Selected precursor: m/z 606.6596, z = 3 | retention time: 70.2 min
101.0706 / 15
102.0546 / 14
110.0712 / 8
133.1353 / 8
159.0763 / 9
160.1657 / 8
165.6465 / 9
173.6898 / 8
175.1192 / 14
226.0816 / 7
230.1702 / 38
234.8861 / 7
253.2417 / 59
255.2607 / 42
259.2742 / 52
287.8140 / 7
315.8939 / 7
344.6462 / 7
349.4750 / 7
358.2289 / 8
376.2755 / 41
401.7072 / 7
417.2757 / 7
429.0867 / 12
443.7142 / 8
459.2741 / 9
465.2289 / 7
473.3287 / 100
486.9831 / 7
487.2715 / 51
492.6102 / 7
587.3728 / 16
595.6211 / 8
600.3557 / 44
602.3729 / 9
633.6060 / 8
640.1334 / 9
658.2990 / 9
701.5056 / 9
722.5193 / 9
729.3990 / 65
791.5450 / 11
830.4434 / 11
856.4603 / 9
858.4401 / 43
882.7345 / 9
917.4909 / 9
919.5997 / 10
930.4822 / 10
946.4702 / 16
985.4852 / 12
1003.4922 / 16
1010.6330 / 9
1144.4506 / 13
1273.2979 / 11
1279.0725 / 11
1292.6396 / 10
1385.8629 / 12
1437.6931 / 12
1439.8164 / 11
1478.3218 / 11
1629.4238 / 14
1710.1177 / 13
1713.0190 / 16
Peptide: [TMT6plex]-QELEESGTQNPK[TMT6plex]
Posterior probability: 99%
Molecular formula: C71[13C]8H130N18[15N]2O28
Calculated mass: 1816.9573 Da
Intensity explained: 42%
Organism: Mytilus galloprovincialis
Neutral mass: 1816.957 Da
Order not fixed by the main ion series: S6-Q9
Fragment assignments:
- y1, 376.2755
- y2, 473.3287
- y3, 587.3728
- b1, 358.2289
- b2, 487.2715
- b3, 600.3557
- b4, 729.3990
- b5, 858.4401
- a2, 459.2741
- a5, 830.4434
- immonium Q, 101.0706
- immonium E, 102.0546
- whole tag, 230.1702

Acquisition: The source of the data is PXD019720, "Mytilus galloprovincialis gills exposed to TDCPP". The sample was sourced from Mytilus galloprovincialis. Conditions of this sample: run type: fraction series; material: gills; mixed conditions: control, solvent control (acetone) and TDCPP 10 µg/L at 7 and 28 days; extract: high pH reversed-phase peptide fraction; fraction: fraction 1. Protease for the digest: trypsin. The experiment used LTQ Orbitrap Elite as its mass spectrometer.